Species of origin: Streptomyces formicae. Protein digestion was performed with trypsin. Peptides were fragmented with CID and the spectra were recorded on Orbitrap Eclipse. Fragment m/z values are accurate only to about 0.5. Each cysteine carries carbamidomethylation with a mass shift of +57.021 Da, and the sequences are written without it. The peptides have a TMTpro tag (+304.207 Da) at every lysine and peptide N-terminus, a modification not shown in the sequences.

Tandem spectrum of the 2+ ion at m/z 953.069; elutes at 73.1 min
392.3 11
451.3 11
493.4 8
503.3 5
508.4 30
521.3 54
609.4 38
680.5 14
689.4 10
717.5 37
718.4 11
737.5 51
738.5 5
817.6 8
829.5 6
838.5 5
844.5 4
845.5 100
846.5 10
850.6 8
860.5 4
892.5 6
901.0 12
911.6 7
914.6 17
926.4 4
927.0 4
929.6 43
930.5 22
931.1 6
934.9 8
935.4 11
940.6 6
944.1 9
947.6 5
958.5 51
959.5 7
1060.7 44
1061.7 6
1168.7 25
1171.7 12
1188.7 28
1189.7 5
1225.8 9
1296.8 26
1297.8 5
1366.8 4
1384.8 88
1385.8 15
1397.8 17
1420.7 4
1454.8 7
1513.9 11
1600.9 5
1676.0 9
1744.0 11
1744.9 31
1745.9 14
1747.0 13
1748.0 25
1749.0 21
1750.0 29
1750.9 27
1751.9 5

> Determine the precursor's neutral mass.
1904.123 Da = 2 × (m/z − 1.00728).

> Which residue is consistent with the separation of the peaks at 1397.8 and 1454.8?
The difference is 57.0, which corresponds to glycine (G), residue mass 57.0.

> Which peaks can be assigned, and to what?
451.3: y1, 508.4: y2, 609.4: y3, 680.5: y4, 737.5: y5, 850.6: y6, 947.6: y7, 1060.7: y8, 1188.7: y9, 1384.8: y11, 1513.9: y12, 392.3: b1, 521.3: b2, 717.5: b4, 845.5: b5, 958.5: b6, 1168.7: b8, 1225.8: b9, 1296.8: b10, 1397.8: b11, 1454.8: b12, 929.6: y7-H2O, 1171.7: y9-NH3, 1366.8: y11-H2O, 503.3: b2-H2O, 940.6: b6-H2O, 493.4: a2, 689.4: a4, 817.6: a5, 944.1: prec-H2O^2, 718.4: b4 13C, 738.5: y5 13C, 846.5: b5 13C, 930.5: y7-H2O 13C, 959.5: b6 13C, 1061.7: y8 13C, 1189.7: y9 13C, 1297.8: b10 13C, 1385.8: y11 13C

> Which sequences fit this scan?
SEPVQLPLGATGK [confident, 99%]

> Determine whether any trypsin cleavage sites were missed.
None present.

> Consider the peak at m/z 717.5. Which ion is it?
At m/z 717.5 the ion is b4, which denotes the first 4 residues (SEPV), charge 1+.